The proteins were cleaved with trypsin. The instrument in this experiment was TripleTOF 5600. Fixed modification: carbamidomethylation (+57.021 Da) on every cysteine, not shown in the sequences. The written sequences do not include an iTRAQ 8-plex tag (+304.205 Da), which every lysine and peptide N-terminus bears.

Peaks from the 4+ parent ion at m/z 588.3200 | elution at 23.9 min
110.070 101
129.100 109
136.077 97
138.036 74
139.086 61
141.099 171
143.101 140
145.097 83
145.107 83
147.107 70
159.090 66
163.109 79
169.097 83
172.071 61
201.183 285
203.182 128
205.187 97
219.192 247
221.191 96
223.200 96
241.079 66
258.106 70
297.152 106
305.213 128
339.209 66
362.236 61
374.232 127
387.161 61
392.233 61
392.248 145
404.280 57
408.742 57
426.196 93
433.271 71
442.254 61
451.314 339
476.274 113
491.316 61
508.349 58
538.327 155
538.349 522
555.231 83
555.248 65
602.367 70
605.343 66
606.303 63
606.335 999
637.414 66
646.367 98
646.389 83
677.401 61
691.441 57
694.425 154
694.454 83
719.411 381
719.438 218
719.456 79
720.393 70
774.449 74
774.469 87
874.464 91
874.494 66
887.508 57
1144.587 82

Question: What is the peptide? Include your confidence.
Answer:
1. SVDLPAQEEIGNVGVSK - 99%

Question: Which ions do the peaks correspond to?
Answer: {"451.314": "y(1)", "538.349": "y(2)", "637.414": "y(3)", "694.454": "y(4)", "392.248": "b(1)", "491.316": "b(2)", "606.335": "b(3)", "719.411": "b(4)", "887.508": "b(6)", "1144.587": "b(8)", "677.401": "y(4)-NH3", "339.209": "y(4)-NH3^2+", "297.152": "int(PAQ)", "426.196": "int(PAQE)", "555.231": "int(PAQEE)", "305.213": "cleaved tag"}

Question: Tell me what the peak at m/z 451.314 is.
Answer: The signal at m/z 451.314 is annotated y(1): the last residue (K), charge 1+.

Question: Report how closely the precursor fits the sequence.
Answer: Theory gives m/z 588.3323; the error is then -20.9 ppm.

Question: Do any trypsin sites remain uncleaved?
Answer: No missed sites.